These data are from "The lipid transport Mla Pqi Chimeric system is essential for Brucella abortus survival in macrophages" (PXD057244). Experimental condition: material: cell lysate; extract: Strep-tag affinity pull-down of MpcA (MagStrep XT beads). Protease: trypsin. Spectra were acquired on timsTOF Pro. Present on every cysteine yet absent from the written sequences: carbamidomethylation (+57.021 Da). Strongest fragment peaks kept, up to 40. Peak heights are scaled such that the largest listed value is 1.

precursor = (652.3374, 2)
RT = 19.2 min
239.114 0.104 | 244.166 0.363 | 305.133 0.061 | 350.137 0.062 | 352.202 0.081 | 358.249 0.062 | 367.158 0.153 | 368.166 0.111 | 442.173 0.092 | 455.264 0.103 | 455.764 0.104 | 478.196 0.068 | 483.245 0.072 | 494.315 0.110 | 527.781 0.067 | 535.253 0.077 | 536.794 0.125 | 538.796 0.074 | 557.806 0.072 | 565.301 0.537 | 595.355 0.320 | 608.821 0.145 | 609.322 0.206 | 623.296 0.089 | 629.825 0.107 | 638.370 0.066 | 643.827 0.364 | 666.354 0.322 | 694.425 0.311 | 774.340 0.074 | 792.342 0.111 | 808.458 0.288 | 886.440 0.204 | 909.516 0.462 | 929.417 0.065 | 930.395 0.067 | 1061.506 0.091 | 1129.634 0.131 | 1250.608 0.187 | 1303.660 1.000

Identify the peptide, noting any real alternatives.
SSGYTNVTHLPK
Probability correct: 0.99
Alternative assignments: none

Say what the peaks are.
239.114 internal TH, 244.166 y2, 455.264 y8++, 455.764 y8++ isotope, 478.196 b5-H2O, 494.315 y4, 527.781 y9-H2O++, 536.794 y9++, 565.301 y10++, 595.355 y5, 608.821 y11++, 609.322 y11++ isotope, 643.827 parent-NH3++, 694.425 y6, 792.342 b8-H2O, 808.458 y7, 909.516 y8, 929.417 b9-H2O, 930.395 b9-NH3, 1303.660 parent

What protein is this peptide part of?
D-3-phosphoglycerate dehydrogenase (serA-2, Q577L4), residues 30 to 41.

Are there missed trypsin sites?
No missed sites.

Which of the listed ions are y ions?
y2, y4, y5, y6, y7, y8, y9, y10 and y11.